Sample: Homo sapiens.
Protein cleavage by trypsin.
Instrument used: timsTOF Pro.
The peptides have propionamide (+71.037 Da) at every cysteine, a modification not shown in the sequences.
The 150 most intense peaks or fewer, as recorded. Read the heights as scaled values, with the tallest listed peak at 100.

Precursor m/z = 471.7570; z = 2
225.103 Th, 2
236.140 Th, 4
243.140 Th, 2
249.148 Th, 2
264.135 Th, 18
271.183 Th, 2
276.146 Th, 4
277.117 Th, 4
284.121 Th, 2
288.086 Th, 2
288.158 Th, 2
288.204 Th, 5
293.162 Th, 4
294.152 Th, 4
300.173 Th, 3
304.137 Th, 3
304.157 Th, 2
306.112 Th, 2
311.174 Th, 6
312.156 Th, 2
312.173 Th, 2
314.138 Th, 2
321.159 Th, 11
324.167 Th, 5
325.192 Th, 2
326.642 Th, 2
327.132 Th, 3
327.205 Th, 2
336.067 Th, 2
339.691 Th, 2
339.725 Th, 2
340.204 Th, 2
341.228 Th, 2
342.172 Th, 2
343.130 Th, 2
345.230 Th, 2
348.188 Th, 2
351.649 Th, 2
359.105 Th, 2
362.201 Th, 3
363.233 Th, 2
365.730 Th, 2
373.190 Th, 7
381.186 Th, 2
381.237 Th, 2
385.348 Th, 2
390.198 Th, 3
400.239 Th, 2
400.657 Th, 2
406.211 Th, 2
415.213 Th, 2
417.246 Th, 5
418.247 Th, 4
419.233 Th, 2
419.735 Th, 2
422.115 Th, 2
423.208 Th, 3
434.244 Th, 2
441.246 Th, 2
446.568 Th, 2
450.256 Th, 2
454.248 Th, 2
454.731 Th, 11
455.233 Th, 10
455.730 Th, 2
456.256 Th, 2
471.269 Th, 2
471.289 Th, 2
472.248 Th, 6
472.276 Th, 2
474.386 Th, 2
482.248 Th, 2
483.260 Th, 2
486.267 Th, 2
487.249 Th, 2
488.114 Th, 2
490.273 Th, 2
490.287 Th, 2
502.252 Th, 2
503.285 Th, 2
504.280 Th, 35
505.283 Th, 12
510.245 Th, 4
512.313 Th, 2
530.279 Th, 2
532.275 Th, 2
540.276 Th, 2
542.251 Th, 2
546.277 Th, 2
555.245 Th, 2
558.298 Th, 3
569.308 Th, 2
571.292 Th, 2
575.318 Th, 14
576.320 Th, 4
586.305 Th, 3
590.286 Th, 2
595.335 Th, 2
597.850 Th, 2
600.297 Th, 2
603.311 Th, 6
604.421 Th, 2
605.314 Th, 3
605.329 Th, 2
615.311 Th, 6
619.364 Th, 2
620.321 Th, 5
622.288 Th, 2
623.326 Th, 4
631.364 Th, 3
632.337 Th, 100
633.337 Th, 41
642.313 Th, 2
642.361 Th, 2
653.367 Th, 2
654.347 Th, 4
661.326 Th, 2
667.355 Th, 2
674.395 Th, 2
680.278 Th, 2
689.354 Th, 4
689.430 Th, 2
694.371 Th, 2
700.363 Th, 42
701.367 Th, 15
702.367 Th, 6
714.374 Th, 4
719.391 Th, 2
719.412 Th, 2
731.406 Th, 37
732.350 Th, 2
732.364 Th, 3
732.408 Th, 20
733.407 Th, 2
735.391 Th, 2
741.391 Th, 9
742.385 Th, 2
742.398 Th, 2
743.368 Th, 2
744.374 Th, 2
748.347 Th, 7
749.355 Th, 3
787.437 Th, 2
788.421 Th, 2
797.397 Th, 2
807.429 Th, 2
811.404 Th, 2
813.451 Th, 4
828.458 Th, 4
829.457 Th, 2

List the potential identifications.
{"NPVGASELR": 0.99}

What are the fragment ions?
| m/z | ion |
|---|---|
| 632.34 | y6 |
| 633.34 | y6 isotope |
| 731.41 | y7 |
| 504.28 | y4 |
| 732.41 | y7 isotope |
| 575.32 | y5 |
| 505.28 | y4 isotope |
| 615.31 | y6-NH3 |
| 311.17 | b3 |
| 288.20 | y2 |
| 417.25 | y3 |
| 576.32 | y5 isotope |
| 828.46 | y8 |
| 714.37 | y7-NH3 |
| 293.16 | b3-H2O |
| 558.30 | y5-NH3 |
| 487.25 | y4-NH3 |
| 486.27 | y4-H2O |
| 733.41 | y7 2nd isotope |
| 829.46 | y8 isotope |
| 406.21 | y8-NH3++ |
| 288.16 | y5++ |

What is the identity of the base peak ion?
That peak, m/z 632.337, is y6: the last 6 residues (GASELR), charge 1+.

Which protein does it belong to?
AMP deaminase 1 (AMPD1, P23109), residues 380 to 388; it is shared, with other genes numbering 1.

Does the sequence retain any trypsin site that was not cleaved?
The peptide contains none.

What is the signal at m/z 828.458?
The peak at m/z 828.458 is the ion y8, which here means the last 8 residues (PVGASELR), charge 1+.